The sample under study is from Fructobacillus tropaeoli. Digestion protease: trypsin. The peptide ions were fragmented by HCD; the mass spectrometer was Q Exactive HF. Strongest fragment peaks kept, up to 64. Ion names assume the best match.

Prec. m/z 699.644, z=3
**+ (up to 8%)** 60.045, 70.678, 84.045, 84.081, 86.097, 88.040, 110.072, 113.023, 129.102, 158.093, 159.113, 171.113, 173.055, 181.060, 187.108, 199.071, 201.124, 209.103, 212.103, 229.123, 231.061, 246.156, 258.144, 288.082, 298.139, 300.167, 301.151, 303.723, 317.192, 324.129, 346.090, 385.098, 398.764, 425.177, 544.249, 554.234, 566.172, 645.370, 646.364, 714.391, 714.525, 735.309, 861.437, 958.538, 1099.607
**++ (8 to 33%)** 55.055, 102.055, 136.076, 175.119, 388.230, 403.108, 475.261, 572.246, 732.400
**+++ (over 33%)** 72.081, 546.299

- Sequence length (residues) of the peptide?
  It contains 20 residues.

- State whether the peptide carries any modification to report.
  No modification to report.

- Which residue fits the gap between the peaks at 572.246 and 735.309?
  The two peaks differ by 163.063; this matches tyrosine (Y), residue mass 163.063.

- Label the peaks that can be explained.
  60.045 immonium S; 72.081 immonium V; 84.045 immonium E-H2O; 88.040 immonium D; 102.055 immonium E; 110.072 immonium H; 136.076 immonium Y; 158.093 y1-NH3; 159.113 int SV-CO; 171.113 int VA; 173.055 int GD; 175.119 y1; 187.108 int SV; 209.103 b2; 231.061 int DD; 246.156 y2; 258.144 int SVA; 288.082 int GDD; 300.167 y3-NH3; 301.151 int ASAA; 317.192 y3; 324.129 b3; 346.090 int DDD; 388.230 y4; 403.108 int GDDD; 425.177 b4; 475.261 y5; 544.249 a5; 546.299 y6; 554.234 b5-H2O; 572.246 b5; 645.370 y7; 714.391 y8-H2O; 732.400 y8; 735.309 b6; 861.437 y9

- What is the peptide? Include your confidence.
  1. HADTFYGDDDVESVASAAAR	99%